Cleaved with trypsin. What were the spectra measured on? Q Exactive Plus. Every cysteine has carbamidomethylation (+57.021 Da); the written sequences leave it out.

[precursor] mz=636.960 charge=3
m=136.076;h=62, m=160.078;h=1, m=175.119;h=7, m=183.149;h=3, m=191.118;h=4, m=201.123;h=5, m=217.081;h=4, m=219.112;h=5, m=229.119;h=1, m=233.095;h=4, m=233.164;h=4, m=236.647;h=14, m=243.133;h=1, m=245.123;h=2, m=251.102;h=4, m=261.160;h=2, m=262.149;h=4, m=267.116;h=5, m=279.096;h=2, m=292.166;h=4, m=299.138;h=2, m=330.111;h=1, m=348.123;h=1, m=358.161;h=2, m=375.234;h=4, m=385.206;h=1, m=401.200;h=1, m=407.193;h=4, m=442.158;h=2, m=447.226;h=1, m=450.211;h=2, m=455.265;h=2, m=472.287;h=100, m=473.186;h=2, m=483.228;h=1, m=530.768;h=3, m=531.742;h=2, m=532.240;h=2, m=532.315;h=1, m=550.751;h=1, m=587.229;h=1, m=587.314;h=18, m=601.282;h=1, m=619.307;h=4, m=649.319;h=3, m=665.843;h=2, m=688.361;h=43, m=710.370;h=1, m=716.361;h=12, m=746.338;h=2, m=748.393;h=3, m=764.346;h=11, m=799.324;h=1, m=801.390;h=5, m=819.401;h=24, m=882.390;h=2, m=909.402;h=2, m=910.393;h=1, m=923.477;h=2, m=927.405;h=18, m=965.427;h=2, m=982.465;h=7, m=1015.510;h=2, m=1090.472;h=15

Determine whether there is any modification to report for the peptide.
Nope.

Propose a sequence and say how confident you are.
YKDLEDYYMTDPISR, probability 99%

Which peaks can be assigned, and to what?
136.076 imm Y, 175.119 y1, 201.123 internal IS, 217.081 internal TD, 229.119 internal DL, 233.095 internal MT, 236.647 y4^2, 243.133 internal LE, 245.123 y2-17, 251.102 internal DY-28, 262.149 y2, 279.096 internal DY, 292.166 b2, 330.111 internal MTD-18, 348.123 internal MTD, 358.161 internal DLE, 375.234 y3, 401.200 y7-18^2, 407.193 b3, 442.158 internal DYY, 455.265 y4-17, 472.287 y4, 473.186 internal DLED, 483.228 y8-17^2, 587.314 y5, 649.319 b5, 688.361 y6, 746.338 b6-18, 764.346 b6, 801.390 y7-18, 819.401 y7, 909.402 b7-18, 927.405 b7, 982.465 y8, 1090.472 b8

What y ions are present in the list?
y1, y2, y3, y4, y5, y6, y7 and y8.

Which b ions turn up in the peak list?
b2, b3, b5, b6, b7 and b8.

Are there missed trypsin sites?
Missed cleavages: 1; C-terminal to K2.